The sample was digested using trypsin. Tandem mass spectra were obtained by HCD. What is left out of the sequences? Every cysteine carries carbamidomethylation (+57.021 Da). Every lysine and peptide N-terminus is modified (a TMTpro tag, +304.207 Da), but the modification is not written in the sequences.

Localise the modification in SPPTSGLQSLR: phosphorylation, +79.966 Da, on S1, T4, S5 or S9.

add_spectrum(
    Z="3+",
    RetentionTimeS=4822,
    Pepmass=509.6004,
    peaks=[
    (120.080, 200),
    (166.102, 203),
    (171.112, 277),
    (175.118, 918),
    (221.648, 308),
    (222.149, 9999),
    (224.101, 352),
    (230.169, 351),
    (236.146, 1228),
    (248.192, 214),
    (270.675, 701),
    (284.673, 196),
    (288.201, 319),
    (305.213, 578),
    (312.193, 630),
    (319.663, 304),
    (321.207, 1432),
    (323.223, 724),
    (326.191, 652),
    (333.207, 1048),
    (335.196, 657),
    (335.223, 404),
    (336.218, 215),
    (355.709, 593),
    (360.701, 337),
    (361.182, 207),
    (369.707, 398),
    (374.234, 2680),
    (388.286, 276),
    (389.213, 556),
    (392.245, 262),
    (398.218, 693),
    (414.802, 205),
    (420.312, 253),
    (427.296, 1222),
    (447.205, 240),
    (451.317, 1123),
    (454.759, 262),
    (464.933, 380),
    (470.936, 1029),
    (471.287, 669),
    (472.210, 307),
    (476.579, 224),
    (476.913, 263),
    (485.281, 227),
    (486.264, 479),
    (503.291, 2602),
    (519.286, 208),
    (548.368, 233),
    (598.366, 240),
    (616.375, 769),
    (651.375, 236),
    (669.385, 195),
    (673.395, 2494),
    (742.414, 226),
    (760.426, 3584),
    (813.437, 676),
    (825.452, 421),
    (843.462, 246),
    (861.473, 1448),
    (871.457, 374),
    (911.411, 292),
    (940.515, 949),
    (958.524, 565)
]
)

The assignment to S1 agrees with b1 at 472.210, y8 at 861.473 and y9 at 958.524, while the assignment to T4 does not. The ions y7 at 760.426, y8 at 861.473 and y9 at 958.524 fit S1 and not S5. There is a fit between y4 at 503.291, y6 at 673.395 and y7 at 760.426 and S1, and none between y4 at 503.291, y6 at 673.395 and y7 at 760.426 and S9. Site: S1. Peptide: S[Phospho]PPTSGLQSLR.

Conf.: 99%
Peak identities: y1 +R = 175.118, y2 +L = 288.201, y4 +QS = 503.291, y5 +L = 616.375, y6 +G = 673.395, y7 +S = 760.426, y8 +T = 861.473, y9 +P = 958.524, b1 +S[Phospho] = 472.210, b6 = 911.411, y4-H2O = 485.281, y4-NH3 = 486.264, y5-H2O = 598.366, y7-H2O = 742.414, y8-H2O = 843.462, y9-H2O = 940.515, y10-H2O^2+ = 519.286, b2-H3PO4 = 471.287, b4-H3PO4 = 669.385, b6-H3PO4 = 813.437, cleaved tag = 305.213